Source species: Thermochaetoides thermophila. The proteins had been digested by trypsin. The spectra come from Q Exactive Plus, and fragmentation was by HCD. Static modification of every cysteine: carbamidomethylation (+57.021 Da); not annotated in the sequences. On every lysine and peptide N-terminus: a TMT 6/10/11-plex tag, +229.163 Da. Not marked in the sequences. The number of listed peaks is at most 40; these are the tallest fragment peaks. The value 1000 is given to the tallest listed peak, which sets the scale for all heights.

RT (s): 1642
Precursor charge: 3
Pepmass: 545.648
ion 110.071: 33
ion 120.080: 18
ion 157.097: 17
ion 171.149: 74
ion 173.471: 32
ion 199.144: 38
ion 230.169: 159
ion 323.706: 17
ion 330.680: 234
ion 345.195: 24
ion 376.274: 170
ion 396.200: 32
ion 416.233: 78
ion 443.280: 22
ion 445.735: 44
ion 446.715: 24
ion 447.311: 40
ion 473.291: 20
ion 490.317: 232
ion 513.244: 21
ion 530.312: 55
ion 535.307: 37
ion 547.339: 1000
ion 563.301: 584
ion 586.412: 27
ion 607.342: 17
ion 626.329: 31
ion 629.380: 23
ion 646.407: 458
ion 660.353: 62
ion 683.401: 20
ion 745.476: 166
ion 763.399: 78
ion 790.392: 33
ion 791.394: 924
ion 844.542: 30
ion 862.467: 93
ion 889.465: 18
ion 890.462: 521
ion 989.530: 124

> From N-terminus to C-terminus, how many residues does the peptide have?
11 residues long.

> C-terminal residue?
It is lysine (K).

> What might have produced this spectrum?
DAFPMVVVGNK
Match probability: 99%

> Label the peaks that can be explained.
376.274 (y1) | 490.317 (y2) | 547.339 (y3) | 646.407 (y4) | 323.706 (y4^2+) | 745.476 (y5) | 844.542 (y6) | 345.195 (b1) | 416.233 (b2) | 563.301 (b3) | 660.353 (b4) | 791.394 (b5) | 890.462 (b6) | 989.530 (b7) | 473.291 (y2-NH3) | 530.312 (y3-NH3) | 629.380 (y4-NH3) | 535.307 (a3) | 763.399 (a5) | 862.467 (a6) | 157.097 (int VG) | 171.149 (int VV-CO) | 199.144 (int VV) | 120.080 (imm(F)) | 230.169 (intact tag)

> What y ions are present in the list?
y1, y2, y3, y4, y5 and y6.

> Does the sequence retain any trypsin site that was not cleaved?
No missed cleavages.